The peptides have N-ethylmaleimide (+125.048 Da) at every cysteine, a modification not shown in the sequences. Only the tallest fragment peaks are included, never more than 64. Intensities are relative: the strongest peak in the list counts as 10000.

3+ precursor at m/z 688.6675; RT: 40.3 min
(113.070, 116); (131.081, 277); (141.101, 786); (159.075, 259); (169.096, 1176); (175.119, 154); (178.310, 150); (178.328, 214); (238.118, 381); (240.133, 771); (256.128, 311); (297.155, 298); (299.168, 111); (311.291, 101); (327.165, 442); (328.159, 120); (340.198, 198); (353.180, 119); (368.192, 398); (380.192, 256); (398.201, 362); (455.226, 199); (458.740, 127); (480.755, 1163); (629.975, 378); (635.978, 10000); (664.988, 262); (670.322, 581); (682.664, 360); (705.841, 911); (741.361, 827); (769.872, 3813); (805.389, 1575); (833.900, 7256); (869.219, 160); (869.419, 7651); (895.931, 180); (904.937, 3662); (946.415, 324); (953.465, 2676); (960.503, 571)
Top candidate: ASPAAGAGAAYTDTPVSNMRR
Confidence: confident, 99%
Chemical formula: C85H138N28O30S; Explained intensity: 96%; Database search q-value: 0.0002
Marked peaks: a(2) 131.08, int(PA-CO) 141.10, b(2) 159.08, int(PA) 169.10, y(1) 175.12, b(3)-H2O 238.12, int(PAA) 240.13, b(3) 256.13, int(PAAG) 297.16, a(4) 299.17, b(4) 327.17, int(PAAGA) 368.19, b(5)-H2O 380.19, b(5) 398.20, b(6) 455.23, y(8)++ 480.76, y(19)+++ 635.98, y(20)+++ 664.99, y(11)++ 670.32, parent-H2O+++ 682.66, y(12)++ 705.84, y(13)++ 741.36, y(14)++ 769.87, y(15)++ 805.39, y(16)++ 833.90, y(17)++ 869.42, y(18)-H2O++ 895.93, y(18)++ 904.94, y(19)++ 953.47, y(8) 960.50

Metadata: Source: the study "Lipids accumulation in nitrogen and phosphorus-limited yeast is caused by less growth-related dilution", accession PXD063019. The study covers Yarrowia lipolytica and Rhodotorula toruloides. The sample: strain: IFO0880; material: cells; method: label-free data-dependent acquisition, Orbitrap Fusion Lumos. The peptides come from proteins digested with trypsin. MS/MS fragmentation: HCD.